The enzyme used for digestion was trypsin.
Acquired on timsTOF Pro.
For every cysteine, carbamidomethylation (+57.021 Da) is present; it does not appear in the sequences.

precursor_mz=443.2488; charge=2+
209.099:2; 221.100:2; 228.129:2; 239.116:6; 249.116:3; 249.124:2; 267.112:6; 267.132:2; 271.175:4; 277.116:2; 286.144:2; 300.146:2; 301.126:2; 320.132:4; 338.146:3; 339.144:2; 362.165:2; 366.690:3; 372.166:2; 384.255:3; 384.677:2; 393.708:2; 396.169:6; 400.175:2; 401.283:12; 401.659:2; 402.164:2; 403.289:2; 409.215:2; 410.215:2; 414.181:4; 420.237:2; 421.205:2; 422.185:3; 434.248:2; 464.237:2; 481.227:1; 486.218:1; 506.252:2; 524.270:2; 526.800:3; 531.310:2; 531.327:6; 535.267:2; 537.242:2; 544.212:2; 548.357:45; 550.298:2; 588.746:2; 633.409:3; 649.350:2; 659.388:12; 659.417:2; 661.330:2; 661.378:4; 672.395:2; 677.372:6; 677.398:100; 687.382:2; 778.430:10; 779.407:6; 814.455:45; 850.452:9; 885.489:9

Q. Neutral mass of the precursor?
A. It is 884.483 Da, since (m/z − 1.00728) × 2 gives that value.

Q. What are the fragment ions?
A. 401.283 -> y3, 548.357 -> y4, 677.398 -> y5, 814.455 -> y6, 209.099 -> b2, 338.146 -> b3, 271.175 -> y2-NH3, 384.255 -> y3-NH3, 531.327 -> y4-NH3, 659.388 -> y5-H2O, 320.132 -> b3-H2O, 434.248 -> parent-H2O^2, 885.489 -> parent, 249.124 -> internal EF-CO, 277.116 -> internal EF

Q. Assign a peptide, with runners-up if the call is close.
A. AHEFILR - 98%

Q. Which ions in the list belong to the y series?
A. y3, y4, y5 and y6.

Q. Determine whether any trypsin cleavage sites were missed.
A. Count: 0.

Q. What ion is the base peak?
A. The signal at m/z 677.398 is annotated y5: the last 5 residues (EFILR), charge 1+.